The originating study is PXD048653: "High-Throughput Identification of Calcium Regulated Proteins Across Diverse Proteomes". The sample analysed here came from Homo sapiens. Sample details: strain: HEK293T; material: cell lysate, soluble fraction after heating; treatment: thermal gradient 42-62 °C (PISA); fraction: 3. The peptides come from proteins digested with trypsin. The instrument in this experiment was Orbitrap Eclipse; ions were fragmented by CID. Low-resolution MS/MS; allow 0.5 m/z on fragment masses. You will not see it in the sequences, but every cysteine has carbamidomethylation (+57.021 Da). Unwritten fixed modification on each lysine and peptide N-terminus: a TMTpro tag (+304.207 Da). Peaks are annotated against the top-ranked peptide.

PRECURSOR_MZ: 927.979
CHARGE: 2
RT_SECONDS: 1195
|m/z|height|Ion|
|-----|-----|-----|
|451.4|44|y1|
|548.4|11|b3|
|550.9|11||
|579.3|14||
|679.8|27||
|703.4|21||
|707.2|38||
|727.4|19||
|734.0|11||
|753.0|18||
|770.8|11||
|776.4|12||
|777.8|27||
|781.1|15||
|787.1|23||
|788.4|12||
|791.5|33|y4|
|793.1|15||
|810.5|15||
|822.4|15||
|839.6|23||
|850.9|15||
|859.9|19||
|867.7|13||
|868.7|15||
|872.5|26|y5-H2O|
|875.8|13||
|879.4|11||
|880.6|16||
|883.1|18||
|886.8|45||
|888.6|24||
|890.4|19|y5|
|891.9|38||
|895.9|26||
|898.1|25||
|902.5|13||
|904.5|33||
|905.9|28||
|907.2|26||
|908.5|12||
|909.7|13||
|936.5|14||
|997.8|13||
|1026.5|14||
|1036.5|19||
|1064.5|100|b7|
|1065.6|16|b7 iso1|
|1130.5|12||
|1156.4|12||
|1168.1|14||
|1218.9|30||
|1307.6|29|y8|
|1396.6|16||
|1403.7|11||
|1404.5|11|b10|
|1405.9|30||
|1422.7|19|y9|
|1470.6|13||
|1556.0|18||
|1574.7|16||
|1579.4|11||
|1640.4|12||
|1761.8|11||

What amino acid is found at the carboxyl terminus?
K, that is, lysine.

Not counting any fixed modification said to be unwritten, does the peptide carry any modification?
No reportable modification.

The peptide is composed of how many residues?
Residues: 11.

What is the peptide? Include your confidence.
GADCQEVPQDK
Match confidence: confident, 98%